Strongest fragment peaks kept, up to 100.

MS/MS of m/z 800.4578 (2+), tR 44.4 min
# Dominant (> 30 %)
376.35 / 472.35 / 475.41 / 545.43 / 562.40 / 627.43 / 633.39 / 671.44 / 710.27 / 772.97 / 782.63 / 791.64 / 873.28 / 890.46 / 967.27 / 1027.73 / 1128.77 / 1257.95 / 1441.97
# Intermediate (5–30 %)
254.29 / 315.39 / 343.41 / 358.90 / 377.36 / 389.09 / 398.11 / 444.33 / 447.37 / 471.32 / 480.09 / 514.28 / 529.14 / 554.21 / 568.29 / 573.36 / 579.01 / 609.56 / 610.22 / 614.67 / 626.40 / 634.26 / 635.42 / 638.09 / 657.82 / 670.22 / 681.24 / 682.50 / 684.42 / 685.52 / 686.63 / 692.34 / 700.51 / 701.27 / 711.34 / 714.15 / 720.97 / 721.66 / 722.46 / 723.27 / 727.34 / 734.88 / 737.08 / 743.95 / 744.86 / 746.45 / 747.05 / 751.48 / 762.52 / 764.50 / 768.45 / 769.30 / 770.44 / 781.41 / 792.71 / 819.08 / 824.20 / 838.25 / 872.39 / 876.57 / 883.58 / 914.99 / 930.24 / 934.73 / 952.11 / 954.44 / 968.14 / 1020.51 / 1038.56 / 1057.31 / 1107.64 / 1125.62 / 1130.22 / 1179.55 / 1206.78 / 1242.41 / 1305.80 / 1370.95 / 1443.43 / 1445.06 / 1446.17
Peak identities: 376.35 is y1 +K[TMT6plex]; 475.41 is y2 +V; 562.40 is y3 +S; 633.39 is y4 +A; 762.52 is y5 +E; 890.46 is y6 +Q; 1027.73 is y7 +H; 514.28 is y7++; 1128.77 is y8 +T; 1257.95 is y9 +E; 343.41 is b1 +[TMT6plex]-L; 472.35 is b2 +E; 573.36 is b3 +T; 710.27 is b4 +H; 1038.56 is b7 +QEA; 1125.62 is b8 +S; 692.34 is b4-H2O; 1020.51 is b7-H2O; 1107.64 is b8-H2O; 1206.78 is b9-H2O; 315.39 is a1; 444.33 is a2; 545.43 is a3; 682.50 is a4; 791.64 is prec-H2O++; 377.36 is y1 isotope; 634.26 is y4 isotope; 711.34 is b4 isotope
Sequence: [TMT6plex]-LETHQEASVK[TMT6plex], high
PTMs: a TMT 6/10/11-plex tag on the N-terminus and a TMT 6/10/11-plex tag on K10
Molecular formula: C64[13C]8H120N16[15N]2O22
Theoretical neutral mass: 1598.9034 Da
Precursor error: -1.4 ppm
Matched intensity: 44%
Backbone bonds with an ion: 9 of 9
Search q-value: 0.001
Organism: Mus musculus
Precursor neutral mass: 1598.901 Da
Residues whose order the peaks leave open: none

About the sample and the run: Taxonomy: Mus musculus. Digested with trypsin. Mass spectrometer: Orbitrap Fusion Lumos. Fragmentation method: CID. The fragment scans are low resolution (about ±0.5 m/z).